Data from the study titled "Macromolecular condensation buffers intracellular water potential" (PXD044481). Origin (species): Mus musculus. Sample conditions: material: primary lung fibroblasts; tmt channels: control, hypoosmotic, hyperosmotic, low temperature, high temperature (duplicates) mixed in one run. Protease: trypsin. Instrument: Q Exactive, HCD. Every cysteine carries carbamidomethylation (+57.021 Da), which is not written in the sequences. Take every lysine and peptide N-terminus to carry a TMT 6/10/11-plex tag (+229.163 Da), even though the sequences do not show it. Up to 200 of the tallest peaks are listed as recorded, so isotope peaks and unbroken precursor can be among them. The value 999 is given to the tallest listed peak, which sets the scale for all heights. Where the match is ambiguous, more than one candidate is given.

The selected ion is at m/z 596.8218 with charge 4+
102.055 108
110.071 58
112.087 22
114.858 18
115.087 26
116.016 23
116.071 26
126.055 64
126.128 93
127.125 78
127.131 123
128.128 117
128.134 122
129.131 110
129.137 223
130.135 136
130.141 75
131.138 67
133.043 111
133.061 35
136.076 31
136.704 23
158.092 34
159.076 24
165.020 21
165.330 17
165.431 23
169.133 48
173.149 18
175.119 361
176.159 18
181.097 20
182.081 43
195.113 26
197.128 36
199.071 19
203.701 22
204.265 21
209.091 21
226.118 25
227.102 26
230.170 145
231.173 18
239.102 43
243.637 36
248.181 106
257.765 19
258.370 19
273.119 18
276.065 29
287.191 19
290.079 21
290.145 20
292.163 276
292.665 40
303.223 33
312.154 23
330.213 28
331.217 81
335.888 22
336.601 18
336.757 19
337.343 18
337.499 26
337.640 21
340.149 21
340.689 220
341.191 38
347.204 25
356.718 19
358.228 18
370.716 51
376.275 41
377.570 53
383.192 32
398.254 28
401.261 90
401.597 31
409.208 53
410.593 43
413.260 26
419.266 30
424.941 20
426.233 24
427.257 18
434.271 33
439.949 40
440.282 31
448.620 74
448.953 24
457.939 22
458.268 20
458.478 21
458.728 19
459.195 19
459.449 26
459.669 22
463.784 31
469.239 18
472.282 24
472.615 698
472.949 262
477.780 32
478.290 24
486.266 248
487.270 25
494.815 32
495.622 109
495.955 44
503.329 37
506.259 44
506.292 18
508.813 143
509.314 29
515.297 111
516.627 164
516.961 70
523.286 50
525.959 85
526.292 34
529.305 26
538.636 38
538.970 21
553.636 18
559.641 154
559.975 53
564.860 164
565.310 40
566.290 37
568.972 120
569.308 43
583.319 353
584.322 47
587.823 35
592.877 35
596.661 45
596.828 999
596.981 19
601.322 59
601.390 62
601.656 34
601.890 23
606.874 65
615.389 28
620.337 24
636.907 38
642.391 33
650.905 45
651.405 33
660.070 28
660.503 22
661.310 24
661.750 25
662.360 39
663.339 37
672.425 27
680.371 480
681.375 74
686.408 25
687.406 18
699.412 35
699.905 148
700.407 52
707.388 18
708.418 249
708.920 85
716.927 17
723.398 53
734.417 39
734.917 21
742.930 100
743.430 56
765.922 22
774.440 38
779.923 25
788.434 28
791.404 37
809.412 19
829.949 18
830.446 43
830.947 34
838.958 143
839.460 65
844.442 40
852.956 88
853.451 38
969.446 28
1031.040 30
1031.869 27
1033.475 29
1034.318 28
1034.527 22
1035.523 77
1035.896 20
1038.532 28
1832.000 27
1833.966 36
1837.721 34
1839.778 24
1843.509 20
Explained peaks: 175.12 -> y1 +R | 290.15 -> y2 +D | 195.11 -> y3++ +V | 486.27 -> y4 +P | 243.64 -> y4++ | 583.32 -> y5 +P | 292.16 -> y5++ | 680.37 -> y6 +P | 340.69 -> y6++ | 809.41 -> y7 +E | 969.45 -> y8 +C | 331.22 -> b1 +T | 419.27 -> b5++ | 377.57 -> b8+++ +PVP | 615.39 -> b9++ +V | 410.59 -> b9+++ | 650.91 -> b10++ +A | 434.27 -> b10+++ | 708.42 -> b11++ +D | 472.62 -> b11+++ | 788.43 -> b12++ +C | 525.96 -> b12+++ | 852.96 -> b13++ +E | 568.97 -> b13+++ | 601.32 -> b14+++ +P | 158.09 -> y1-NH3 | 273.12 -> y2-NH3 | 469.24 -> y4-NH3 | 565.31 -> y5-H2O | 566.29 -> y5-NH3 | 662.36 -> y6-H2O | 663.34 -> y6-NH3 | 791.40 -> y7-H2O | 508.81 -> b7-NH3++ | 606.87 -> b9-NH3++ | 642.39 -> b10-NH3++ | 699.41 -> b11-H2O++ | 699.91 -> b11-NH3++ | 779.92 -> b12-NH3++ | 844.44 -> b13-NH3++ | 303.22 -> a1 | 169.13 -> PV-CO internal | 197.13 -> PV internal | 209.09 -> EP-H2O internal | 227.10 -> EP internal | 276.07 -> DC internal | 290.08 -> CE internal | 312.15 -> PVD internal | 383.19 -> PVAD internal | 409.21 -> PPVD internal | 506.26 -> PPPVD internal | 102.06 -> immonium E | 112.09 -> immonium R-NH3 | 133.04 -> immonium C(cam) | 230.17 -> cleaved tag | 126.13 -> reporter | 127.13 -> reporter | 127.13 -> reporter | 128.13 -> reporter | 128.13 -> reporter | 129.13 -> reporter | 129.14 -> reporter | 130.14 -> reporter | 130.14 -> reporter | 131.14 -> reporter | 231.17 -> cleaved tag 13C | 292.67 -> y5++ 13C | 341.19 -> y6++ 13C | 472.95 -> b11+++ 13C | 487.27 -> y4 13C | 509.31 -> b7-NH3++ 13C | 526.29 -> b12+++ 13C | 569.31 -> b13+++ 13C | 584.32 -> y5 13C | 601.66 -> b14+++ 13C | 651.41 -> b10++ 13C | 681.38 -> y6 13C | 700.41 -> b11-NH3++ 13C | 708.92 -> b11++ 13C | 853.45 -> b13++ 13C
Candidate: TPPRRPVPVADCEPPPVDR
Estimated confidence: very high, 99%
Modifications: only the fixed ones | Elemental formula: C101[13C]4H171N30[15N]O30S | Calculated mass: 2383.2633 Da | Cleavages seen: 13 of 18 | Protein match: GRB2-associated-binding protein 1 (Gab1, Q9QYY0) | Location: 504-522 | Taxon: Mus musculus | Measured neutral mass: 2383.258 Da